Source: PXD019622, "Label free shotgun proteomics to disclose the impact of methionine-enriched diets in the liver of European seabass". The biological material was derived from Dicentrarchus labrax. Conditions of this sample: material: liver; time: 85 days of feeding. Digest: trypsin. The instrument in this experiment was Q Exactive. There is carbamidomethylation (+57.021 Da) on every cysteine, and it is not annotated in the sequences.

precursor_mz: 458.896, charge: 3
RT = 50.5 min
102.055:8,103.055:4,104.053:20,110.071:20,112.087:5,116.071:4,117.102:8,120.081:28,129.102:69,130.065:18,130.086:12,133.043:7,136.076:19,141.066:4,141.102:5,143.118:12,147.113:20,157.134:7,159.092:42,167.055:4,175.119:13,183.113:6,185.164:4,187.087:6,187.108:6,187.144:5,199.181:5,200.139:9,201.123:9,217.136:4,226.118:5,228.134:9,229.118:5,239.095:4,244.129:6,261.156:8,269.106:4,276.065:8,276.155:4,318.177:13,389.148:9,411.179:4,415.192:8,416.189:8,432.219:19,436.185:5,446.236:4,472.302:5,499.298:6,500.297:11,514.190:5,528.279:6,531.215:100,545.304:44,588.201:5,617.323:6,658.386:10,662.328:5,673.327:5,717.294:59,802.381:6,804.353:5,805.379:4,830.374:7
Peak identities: [(147.113, "y1 +K"), (261.156, "y2 +N"), (318.177, "y3 +G"), (432.219, "y4 +N"), (545.304, "y5 +L"), (658.386, "y6 +I"), (416.189, "b4"), (531.215, "b5 +D"), (717.294, "b6 +W"), (830.374, "b7 +I"), (129.102, "y1-H2O"), (130.086, "y1-NH3"), (244.129, "y2-NH3"), (415.192, "y4-NH3"), (528.279, "y5-NH3"), (514.190, "b5-NH3"), (802.381, "a7"), (200.139, "internal LN-CO"), (228.134, "internal LN"), (389.148, "internal SDW"), (112.087, "immonium R-NH3"), (159.092, "immonium W")]
Top candidate: RDGSDWILNGNK
Match confidence: near certain, 99%
PTMs: none | Cleavages seen: 8 of 11 | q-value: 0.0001 | Protein match: Long-chain specific acyl-CoA dehydrogenase, mitochondrial (acadl, A0A8C4IX49) | Location: 224-235 | Measured neutral mass: 1373.666 Da